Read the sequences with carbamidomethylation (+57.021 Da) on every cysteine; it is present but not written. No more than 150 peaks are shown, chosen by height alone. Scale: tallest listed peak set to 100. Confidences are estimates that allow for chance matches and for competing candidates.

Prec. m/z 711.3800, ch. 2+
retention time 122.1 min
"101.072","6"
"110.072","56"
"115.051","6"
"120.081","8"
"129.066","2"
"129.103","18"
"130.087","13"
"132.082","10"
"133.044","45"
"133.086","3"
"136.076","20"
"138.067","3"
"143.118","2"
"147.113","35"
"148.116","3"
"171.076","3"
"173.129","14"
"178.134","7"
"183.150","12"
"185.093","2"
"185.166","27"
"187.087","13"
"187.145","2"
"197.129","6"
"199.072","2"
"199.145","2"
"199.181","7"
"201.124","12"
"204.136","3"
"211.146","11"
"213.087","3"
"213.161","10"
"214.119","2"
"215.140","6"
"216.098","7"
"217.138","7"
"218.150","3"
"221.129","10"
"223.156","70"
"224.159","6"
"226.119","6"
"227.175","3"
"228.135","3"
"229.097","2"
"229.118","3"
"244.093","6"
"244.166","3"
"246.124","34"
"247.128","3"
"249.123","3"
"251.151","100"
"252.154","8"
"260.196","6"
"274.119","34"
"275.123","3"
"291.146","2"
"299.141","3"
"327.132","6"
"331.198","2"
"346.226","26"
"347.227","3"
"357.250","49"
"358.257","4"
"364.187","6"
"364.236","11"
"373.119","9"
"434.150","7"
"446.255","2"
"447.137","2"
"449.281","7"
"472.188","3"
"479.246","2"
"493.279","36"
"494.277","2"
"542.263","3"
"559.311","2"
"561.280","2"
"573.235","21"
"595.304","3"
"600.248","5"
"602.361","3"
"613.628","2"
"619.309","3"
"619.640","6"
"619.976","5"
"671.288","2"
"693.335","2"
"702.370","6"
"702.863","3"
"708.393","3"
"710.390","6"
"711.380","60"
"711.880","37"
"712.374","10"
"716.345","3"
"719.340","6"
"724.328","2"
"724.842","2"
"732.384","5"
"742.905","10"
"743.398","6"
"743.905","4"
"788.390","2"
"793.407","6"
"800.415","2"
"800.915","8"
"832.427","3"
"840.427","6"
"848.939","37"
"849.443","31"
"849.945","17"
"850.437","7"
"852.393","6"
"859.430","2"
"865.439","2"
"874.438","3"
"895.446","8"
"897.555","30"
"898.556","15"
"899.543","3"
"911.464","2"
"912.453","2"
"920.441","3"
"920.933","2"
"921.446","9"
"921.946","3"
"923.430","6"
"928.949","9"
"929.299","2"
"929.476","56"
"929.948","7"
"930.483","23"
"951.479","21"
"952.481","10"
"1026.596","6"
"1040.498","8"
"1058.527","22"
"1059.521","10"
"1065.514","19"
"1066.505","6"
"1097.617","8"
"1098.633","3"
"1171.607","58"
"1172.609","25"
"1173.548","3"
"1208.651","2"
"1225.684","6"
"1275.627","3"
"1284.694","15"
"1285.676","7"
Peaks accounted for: y1 at 147.11, y2 at 260.20, y3 at 357.25, y5 at 559.31, y6 at 719.34, y7 at 832.43, y8 at 929.48, y9 at 1058.53, y10 at 1171.61, y11 at 1284.69, b2 at 251.15, b3 at 364.24, b4 at 493.28, b9 at 1065.51, y1-18 at 129.10, y1-17 at 130.09, y8-18 at 911.46, y8-17 at 912.45, b3-18 at 346.23, a2 at 223.16, prec-18^2+ at 702.37, prec-17^2+ at 702.86, prec^2+ at 711.38, int PL-28 at 183.15, int DP-28 at 185.09, int LL-28 at 199.18, int PL at 211.15, int DP at 213.09, int LL at 227.18, int PLCSD at 573.24, imm H at 110.07, imm C(cam) at 133.04, y1 M+1 at 148.12, a2 M+1 at 224.16, b2 M+1 at 252.15, b3-18 M+1 at 347.23, y3 M+1 at 358.26, b4 M+1 at 494.28, prec^2+ M+1 at 711.88, y8 M+1 at 930.48, y9 M+1 at 1059.52, y10 M+1 at 1172.61
Best hit: HLLEPLCSDPLK, very high, 99%
Monoisotopic mass: 1420.7384 Da; Source protein: Protein TASOR (TASOR, Q9UK61); Residues whose order the peaks leave open: S8-D9

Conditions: Sampled organism(s): Homo sapiens. Recorded for this sample: material: colorectal tissue, microdissected cells (FFPE); clinical group: adenoma. Enzymatic digestion was performed using trypsin. Dissociation method: HCD.